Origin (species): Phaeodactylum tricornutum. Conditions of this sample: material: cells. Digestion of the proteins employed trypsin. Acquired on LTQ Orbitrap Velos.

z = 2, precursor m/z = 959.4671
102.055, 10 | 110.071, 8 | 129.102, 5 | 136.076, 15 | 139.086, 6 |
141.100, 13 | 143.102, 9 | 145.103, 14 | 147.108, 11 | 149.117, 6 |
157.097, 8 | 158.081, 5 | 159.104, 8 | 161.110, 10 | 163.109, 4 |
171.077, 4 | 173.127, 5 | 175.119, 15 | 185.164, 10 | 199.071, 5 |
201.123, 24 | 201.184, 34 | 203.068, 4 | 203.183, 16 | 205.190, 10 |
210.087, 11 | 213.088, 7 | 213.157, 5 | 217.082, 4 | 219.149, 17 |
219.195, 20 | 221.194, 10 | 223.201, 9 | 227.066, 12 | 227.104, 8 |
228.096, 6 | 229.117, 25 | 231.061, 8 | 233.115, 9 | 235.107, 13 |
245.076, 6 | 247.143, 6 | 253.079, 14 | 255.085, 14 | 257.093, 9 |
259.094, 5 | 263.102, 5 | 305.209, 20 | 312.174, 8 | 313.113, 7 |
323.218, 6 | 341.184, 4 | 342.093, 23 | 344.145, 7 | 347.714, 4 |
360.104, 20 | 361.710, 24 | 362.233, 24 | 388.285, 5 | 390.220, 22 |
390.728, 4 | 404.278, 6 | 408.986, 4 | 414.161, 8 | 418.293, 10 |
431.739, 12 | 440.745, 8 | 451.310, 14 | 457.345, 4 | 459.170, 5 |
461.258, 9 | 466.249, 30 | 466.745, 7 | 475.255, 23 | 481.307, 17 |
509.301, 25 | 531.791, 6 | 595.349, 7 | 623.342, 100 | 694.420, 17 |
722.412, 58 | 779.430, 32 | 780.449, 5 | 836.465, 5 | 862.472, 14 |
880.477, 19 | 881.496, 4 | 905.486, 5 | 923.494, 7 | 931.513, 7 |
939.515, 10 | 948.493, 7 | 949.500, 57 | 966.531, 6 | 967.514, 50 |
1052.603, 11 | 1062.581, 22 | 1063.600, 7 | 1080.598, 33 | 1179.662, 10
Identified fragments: 233.115 is y2 +VD; 362.233 is b1 +[iTRAQ8plex]-G; 509.301 is b2 +F; 623.342 is b3 +N; 722.412 is b4 +V; 779.430 is b5 +G; 880.477 is b6 +T; 967.514 is b7 +S; 1080.598 is b8 +L; 1179.662 is b9 +V; 862.472 is b6-H2O; 949.500 is b7-H2O; 1062.581 is b8-H2O; 481.307 is a2; 595.349 is a3; 694.420 is a4; 939.515 is a7; 1052.603 is a8; 342.093 is int(EDD-H2O); 344.145 is int(VED); 360.104 is int(EDD); 459.170 is int(VEDD); 102.055 is imm. E; 305.209 is cleaved tag
Call: [iTRAQ8plex]-GFNVGTSLVEDDFVD (99%)
PTMs: an iTRAQ 8-plex tag on the N-terminus
Formula: C78[13C]7H128N19[15N]O30
Calculated mass: 1916.9310 Da
Bond coverage: 10 of 14
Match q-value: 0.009
Organism: Phaeodactylum tricornutum
Cleavage: one end was not made by the enzyme
Order not fixed by the main ion series: E10-F13, V14-D15